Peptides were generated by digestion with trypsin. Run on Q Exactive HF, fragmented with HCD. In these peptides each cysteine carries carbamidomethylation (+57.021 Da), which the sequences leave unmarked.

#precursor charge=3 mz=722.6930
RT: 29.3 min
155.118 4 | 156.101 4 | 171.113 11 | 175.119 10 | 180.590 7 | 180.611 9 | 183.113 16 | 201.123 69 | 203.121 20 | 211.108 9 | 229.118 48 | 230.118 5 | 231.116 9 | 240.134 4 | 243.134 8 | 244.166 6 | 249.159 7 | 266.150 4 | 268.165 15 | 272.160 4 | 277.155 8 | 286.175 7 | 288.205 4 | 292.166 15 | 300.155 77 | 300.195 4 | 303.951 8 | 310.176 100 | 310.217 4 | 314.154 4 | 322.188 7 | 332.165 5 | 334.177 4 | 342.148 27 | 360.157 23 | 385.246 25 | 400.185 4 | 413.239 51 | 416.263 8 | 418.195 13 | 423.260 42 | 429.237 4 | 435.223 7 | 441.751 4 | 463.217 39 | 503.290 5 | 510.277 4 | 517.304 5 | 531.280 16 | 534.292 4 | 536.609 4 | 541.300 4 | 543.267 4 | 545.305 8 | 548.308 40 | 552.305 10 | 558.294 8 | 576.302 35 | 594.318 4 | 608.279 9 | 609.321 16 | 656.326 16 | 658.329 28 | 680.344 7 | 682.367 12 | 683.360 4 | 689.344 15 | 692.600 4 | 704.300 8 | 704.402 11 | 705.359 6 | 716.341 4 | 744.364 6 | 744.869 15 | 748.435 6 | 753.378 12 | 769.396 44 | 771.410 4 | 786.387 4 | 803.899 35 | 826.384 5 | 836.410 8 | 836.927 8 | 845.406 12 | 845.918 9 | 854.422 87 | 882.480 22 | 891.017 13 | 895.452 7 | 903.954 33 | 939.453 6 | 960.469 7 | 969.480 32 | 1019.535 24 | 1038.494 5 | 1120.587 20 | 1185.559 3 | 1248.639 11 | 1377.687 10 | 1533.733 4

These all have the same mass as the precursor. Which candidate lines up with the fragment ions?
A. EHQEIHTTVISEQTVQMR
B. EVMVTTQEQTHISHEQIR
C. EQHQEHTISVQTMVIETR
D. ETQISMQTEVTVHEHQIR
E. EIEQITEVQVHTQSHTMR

It's B: EVMVTTQEQTHISHEQIR.

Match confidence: secure
Assignments:
175.12,y1
288.21,y2
416.26,y3
545.31,y4
682.37,y5
769.40,y6
882.48,y7
441.75,y7++
1019.54,y8
510.28,y8++
1120.59,y9
1248.64,y10
1377.69,y11
689.34,y11++
753.38,y12++
803.90,y13++
854.42,y14++
903.95,y15++
969.48,y16++
229.12,b2
360.16,b3
680.34,y11-H2O++
744.36,y12-H2O++
744.87,y12-NH3++
845.41,y14-H2O++
845.92,y14-NH3++
895.45,y15-NH3++
960.47,y16-H2O++
211.11,b2-H2O
342.15,b3-H2O
201.12,a2
332.17,a3
203.12,internal-VM-CO
231.12,internal-VM